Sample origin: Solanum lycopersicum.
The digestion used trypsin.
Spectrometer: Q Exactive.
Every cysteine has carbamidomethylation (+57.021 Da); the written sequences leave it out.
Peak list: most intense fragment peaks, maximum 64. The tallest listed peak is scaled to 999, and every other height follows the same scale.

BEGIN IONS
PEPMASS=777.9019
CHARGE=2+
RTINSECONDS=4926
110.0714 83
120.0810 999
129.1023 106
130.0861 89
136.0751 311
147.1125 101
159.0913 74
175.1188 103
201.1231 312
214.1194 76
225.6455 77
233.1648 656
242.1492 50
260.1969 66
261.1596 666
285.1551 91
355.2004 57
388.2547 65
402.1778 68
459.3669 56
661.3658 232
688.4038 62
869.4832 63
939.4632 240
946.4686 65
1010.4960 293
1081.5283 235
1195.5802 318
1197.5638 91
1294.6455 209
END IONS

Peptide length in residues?
A total of 13 residues.

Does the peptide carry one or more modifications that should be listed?
Nope.

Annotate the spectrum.
147.1125	y1 +K
260.1969	y2 +I
388.2547	y3 +Q
661.3658	y5 +SW
939.4632	y7 +YD
1010.4960	y8 +A
1081.5283	y9 +A
1195.5802	y10 +N
1294.6455	y11 +V
261.1596	b2 +FL
129.1023	y1-H2O
130.0861	y1-NH3
233.1648	a2
214.1194	int VN
242.1492	int QI
285.1551	int VNA
402.1778	int SWQ
120.0810	immonium F
136.0751	immonium Y
159.0913	immonium W

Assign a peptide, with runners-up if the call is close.
1) FLVNAAYDSWQIK (0.99)